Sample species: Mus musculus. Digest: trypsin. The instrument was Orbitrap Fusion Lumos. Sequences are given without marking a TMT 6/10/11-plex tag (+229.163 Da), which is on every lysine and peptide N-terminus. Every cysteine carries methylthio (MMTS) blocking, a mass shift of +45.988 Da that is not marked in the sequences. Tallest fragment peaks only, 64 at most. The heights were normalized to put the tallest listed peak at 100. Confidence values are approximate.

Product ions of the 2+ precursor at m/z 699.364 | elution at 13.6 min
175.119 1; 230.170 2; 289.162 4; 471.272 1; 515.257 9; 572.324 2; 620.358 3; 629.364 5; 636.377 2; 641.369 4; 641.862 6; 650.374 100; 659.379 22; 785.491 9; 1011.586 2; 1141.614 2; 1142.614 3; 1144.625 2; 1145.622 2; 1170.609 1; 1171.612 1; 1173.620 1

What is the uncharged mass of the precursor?
The calculation (m/z − 1.00728) × 2 returns 1396.713 Da.

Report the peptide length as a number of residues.
Its length is 8 residues.

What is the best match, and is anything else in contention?
  EKS[Phospho]PEGGR | confident, 99%

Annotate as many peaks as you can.
175.119  y1
289.162  y3
515.257  y5
471.272  y7-H3PO4^2
785.491  b3-H3PO4
1011.586  b5-H3PO4
650.374  parent-H3PO4^2
230.170  tag ion

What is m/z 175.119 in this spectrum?
The annotation at m/z 175.119 is y1, which stands for the last residue (R), charge 1+.

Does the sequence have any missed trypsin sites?
1 in total, after K2.

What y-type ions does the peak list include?
y1, y3 and y5.

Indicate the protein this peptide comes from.
Filamin-A-interacting protein 1 (Filip1, Q9CS72), residues 989 to 996.